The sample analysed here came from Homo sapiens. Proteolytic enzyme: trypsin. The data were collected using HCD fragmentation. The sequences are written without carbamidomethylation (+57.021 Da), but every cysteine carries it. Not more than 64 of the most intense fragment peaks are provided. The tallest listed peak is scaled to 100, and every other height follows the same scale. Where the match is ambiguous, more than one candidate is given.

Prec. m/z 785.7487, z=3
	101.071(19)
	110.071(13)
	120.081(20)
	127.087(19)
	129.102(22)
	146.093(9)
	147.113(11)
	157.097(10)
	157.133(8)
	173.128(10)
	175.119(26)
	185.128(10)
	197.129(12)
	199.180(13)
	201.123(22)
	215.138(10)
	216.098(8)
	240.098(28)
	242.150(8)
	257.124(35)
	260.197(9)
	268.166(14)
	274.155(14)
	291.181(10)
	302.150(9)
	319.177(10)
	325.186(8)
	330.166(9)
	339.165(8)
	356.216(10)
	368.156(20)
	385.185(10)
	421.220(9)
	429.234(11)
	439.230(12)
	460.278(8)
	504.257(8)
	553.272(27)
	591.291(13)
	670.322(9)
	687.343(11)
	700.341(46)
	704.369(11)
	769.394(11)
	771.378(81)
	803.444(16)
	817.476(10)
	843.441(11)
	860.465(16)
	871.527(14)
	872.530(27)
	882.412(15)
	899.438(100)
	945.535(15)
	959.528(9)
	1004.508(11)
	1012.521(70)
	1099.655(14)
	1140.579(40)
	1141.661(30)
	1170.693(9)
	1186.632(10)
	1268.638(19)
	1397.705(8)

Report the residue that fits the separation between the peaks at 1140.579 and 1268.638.
The gap equals 128.059 and corresponds to glutamine (Q), which has a residue mass of 128.059.

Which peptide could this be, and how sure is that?
(+43.01)-KFANSLVGVQQQLQAFNTYR (confidence 99%)

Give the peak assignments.
899.44 (y7), 771.38 (y6), 1012.52 (y8), 700.34 (y5), 1140.58 (y9), 257.12 (int(QQ)), 553.27 (y4), 175.12 (y1), 201.12 (int(SL)), 129.10 (int(VG-CO)), 120.08 (Imm-F), 1268.64 (y10), 101.07 (Imm-Q), 803.44 (b7), 860.47 (b8), 882.41 (y7-NH3), 591.29 (b5), 439.23 (y3), 843.44 (b8-NH3), 704.37 (b6), 687.34 (b6-NH3), 173.13 (int(SL-CO)), 319.18 (b2), 291.18 (a2), 385.19 (int(QQQ)), 157.10 (int(VG)), 302.15 (b2-NH3), 421.22 (y3-H2O), 959.53 (b9), 504.26 (b4), 242.15 (int(QL)), 216.10 (int(NT))